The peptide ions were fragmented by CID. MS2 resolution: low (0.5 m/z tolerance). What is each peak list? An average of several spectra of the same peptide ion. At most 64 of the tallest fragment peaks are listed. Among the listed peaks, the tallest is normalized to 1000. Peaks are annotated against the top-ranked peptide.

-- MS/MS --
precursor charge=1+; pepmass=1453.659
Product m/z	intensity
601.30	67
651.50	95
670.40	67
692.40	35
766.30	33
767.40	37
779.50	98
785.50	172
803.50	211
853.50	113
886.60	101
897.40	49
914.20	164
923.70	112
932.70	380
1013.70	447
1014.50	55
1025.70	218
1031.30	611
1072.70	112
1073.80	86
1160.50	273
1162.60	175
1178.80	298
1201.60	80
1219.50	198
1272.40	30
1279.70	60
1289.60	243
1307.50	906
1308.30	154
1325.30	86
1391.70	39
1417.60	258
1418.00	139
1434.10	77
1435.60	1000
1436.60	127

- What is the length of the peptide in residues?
  Length: 13 residues.

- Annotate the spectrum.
  y5 = 651.50 | y7 +SD = 853.50 | y9 +TA = 1025.70 | y10 +H = 1162.60 | y11 +G = 1219.50 | b8 = 803.50 | b9 +E = 932.70 | b10 +V = 1031.30 | b11 +F = 1178.80 | b12 +E = 1307.50 | b7-18 = 670.40 | b8-18 = 785.50 | b10-18 = 1013.70 | b11-18 = 1160.50 | b12-18 = 1289.60 | a12 = 1279.70 | precursor-18 = 1435.60 | b12 isotope = 1308.30

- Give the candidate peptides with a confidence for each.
  YAGHTASDEVFEK, confident

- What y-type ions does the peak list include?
  y5, y7, y9, y10 and y11.

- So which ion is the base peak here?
  m/z 1435.60, ion precursor-18, the whole peptide after loss of water.

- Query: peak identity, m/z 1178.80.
  The signal at m/z 1178.80 is annotated b11: the first 11 residues (YAGHTASDEVF), charge 1+.

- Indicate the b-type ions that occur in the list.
  b8, b9, b10, b11 and b12.